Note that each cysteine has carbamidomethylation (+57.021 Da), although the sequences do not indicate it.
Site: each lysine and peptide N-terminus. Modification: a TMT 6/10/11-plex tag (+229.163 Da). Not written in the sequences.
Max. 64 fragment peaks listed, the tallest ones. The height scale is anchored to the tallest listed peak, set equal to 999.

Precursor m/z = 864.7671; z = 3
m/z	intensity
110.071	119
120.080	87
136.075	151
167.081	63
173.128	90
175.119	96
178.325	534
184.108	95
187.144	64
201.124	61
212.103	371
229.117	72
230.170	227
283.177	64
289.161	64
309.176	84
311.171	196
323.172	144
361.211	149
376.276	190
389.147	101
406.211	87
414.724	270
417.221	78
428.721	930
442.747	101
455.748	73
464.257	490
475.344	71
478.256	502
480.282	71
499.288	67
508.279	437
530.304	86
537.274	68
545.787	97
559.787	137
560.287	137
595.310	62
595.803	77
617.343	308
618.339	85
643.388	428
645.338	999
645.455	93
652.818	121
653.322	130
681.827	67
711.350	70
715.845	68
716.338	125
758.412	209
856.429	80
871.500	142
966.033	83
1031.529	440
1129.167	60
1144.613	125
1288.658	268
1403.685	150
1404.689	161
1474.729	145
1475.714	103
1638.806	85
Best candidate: MFHPNVYADGSICLDILQNR
Posterior probability: 99%
Molecular formula: C111[13C]4H179N30[15N]O33S2
Theoretical neutral mass: 2591.2828 Da
Intensity explained: 72%
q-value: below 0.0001
Fragment matches: {"110.071": "imm. H", "120.080": "imm. F", "136.075": "imm. Y", "173.128": "SI-CO internal", "175.119": "y1", "184.108": "PN-CO internal", "201.124": "SI internal", "212.103": "PN internal", "229.117": "LD internal", "230.170": "intact tag", "289.161": "y2", "311.171": "PNV internal", "323.172": "b3 2+", "361.211": "b1", "389.147": "CLD internal", "417.221": "y3", "428.721": "b5 2+", "478.256": "b6 2+", "480.282": "a2", "508.279": "b2", "530.304": "y4", "559.787": "b7 2+", "560.287": "b7 2+ isotope", "595.310": "b8 2+", "617.343": "a3", "643.388": "y5", "645.338": "b3", "652.818": "b9 2+", "653.322": "b9 2+ isotope", "715.845": "b11-H2O 2+", "758.412": "y6", "856.429": "b5", "871.500": "y7", "1031.529": "y8", "1144.613": "y9", "1288.658": "y11", "1403.685": "y12", "1404.689": "y12 isotope", "1474.729": "y13"}

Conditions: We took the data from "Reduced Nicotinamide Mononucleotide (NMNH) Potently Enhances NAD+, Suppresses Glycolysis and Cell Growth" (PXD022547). Sample from Homo sapiens. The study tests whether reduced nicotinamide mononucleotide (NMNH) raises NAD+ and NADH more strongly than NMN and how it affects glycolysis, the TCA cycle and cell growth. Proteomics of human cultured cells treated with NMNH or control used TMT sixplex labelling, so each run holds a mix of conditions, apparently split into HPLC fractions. Conditions of this sample: material: cultured cells. The protease used was trypsin. Precursors were fragmented using HCD; instrument: Orbitrap Fusion Lumos.